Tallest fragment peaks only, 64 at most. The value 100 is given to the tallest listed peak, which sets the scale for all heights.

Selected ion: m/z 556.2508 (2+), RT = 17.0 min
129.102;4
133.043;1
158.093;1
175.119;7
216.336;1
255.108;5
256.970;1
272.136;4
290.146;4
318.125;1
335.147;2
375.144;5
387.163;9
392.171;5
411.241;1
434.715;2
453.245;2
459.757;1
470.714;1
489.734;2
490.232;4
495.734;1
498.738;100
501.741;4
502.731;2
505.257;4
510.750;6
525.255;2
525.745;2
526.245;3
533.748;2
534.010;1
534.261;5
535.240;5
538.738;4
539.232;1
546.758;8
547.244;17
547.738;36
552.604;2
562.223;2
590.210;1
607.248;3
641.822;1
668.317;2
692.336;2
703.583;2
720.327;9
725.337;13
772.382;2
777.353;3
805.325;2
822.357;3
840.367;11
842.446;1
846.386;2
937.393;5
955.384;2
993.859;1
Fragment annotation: 175.119 [y1], 335.147 [y2], 392.171 [y3], 505.257 [y4], 668.317 [y5], 725.337 [y6], 840.367 [y7], 498.738 [y8(2+)], 272.136 [b2], 387.163 [b3], 607.248 [b5], 720.327 [b6], 777.353 [b7], 158.093 [y1-17], 318.125 [y2-17], 375.144 [y3-17], 822.357 [y7-18], 489.734 [y8-18(2+)], 255.108 [b2-17], 692.336 [a6], 547.244 [precursor-18(2+)], 547.738 [precursor-17(2+)], 133.043 [imm(C(cam))]
Plausible peptides:
1) DRDGYIGC(+57.02)R - 99%
Modifications: carbamidomethylation on C8
Mass error: -0.5 ppm
Share of listed intensity explained: 73%
Cleavages seen: 8 of 8
Neutral mass: 1110.487 Da
Residues whose order the peaks leave open: none

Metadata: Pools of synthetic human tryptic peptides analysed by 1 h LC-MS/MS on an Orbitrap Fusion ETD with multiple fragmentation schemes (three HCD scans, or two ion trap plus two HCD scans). Tandem mass spectra were obtained by HCD. The peptides are synthetic standards.